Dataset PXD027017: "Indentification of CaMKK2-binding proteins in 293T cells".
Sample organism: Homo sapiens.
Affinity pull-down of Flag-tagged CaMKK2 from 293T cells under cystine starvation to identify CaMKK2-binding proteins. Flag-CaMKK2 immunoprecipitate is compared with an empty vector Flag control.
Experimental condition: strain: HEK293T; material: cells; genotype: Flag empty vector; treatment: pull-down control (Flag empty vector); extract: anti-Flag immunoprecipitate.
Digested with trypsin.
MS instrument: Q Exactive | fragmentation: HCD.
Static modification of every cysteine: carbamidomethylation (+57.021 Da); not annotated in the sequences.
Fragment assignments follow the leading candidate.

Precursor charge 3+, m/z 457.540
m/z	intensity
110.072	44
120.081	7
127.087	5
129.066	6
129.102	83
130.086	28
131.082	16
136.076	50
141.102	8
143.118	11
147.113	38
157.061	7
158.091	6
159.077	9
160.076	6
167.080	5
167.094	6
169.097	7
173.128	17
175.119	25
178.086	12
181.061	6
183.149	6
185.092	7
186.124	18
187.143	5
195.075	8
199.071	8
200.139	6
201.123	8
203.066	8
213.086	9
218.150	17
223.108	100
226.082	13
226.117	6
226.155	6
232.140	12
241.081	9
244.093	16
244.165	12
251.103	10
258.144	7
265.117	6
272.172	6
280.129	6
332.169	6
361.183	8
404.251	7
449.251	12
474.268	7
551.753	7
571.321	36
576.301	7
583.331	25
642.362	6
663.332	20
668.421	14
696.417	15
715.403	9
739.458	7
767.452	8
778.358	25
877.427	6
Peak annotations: y1 +K at 147.11 | y3 +KE at 404.25 | y5 +GD at 576.30 | y6 +S at 663.33 | y6(2+) at 332.17 | y7 +D at 778.36 | y8 +V at 877.43 | b2 +SY at 251.10 | y1-H2O at 129.10 | y1-NH3 at 130.09 | y2-H2O at 258.14 | y10-H2O(2+) at 551.75 | a2 at 223.11 | imm. Y at 136.08
Candidates, best first:
* SYENVDSGDKEK (99%)
Molecular formula: C56H87N15O25 | Monoisotopic mass: 1369.5998 Da | Cleavages seen: 7 of 11 | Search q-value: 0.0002 | Protein match: Serine/threonine-protein kinase LATS1 (LATS1, O95835) | Position in protein: 596-607 | Taxon: Homo sapiens | Stretches of unproven order: S1-Y2, E3-N4, G8-D9, K10-E11